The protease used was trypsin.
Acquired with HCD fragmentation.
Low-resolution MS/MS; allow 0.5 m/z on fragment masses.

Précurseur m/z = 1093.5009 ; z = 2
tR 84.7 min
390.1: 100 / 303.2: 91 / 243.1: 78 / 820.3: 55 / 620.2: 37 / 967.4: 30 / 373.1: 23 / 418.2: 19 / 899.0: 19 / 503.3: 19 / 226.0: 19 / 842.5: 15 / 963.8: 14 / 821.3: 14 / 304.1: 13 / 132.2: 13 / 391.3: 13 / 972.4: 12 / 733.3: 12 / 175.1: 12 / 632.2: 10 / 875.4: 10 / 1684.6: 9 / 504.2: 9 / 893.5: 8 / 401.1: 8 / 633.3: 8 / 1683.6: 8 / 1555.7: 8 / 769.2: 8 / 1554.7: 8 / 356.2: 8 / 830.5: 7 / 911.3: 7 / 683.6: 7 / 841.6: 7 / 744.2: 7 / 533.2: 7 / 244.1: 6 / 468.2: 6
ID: NQFLENEDTKFSLSDDQR
Match confidence: 99%
Other candidates: nothing close
Modified residues: none; Theoretical neutral mass: 2184.9924 Da; Error: -2.3 ppm; Bonds covered: 13 of 17; Measured neutral mass: 2184.987 Da; Order not fixed by the main ion series: N1-Q2, N6-E7, D8-K10
Explained peaks:
390.1: 100 b(3) / 303.2: 91 y(2) / 243.1: 78 b(2) / 820.3: 55 y(7) / 620.2: 37 y(5) / 967.4: 30 y(8) / 373.1: 23 b(3)-NH3 / 418.2: 19 y(3) / 899.0: 19 y(15)^2 / 503.3: 19 b(4) / 226.0: 19 b(2)-NH3 / 842.5: 15 y(14)^2 / 963.8: 14 ? / 821.3: 14 y(7) M+1 / 304.1: 13 ? / 132.2: 13 ? / 391.3: 13 b(3) M+1 / 972.4: 12 b(8)-H2O or y(16)^2 / 733.3: 12 y(6) / 175.1: 12 y(1) / 632.2: 10 b(5) / 875.4: 10 b(7) / 1684.6: 9 y(14) M+1 / 504.2: 9 ? / 893.5: 8 ? / 401.1: 8 y(3)-NH3 / 633.3: 8 ? / 1683.6: 8 y(14) / 1555.7: 8 y(13) M+1 / 769.2: 8 ? / 1554.7: 8 y(13) / 356.2: 8 ? / 830.5: 7 ? / 911.3: 7 ? / 683.6: 7 ? / 841.6: 7 ? / 744.2: 7 ? / 533.2: 7 y(4) / 244.1: 6 ? / 468.2: 6 ?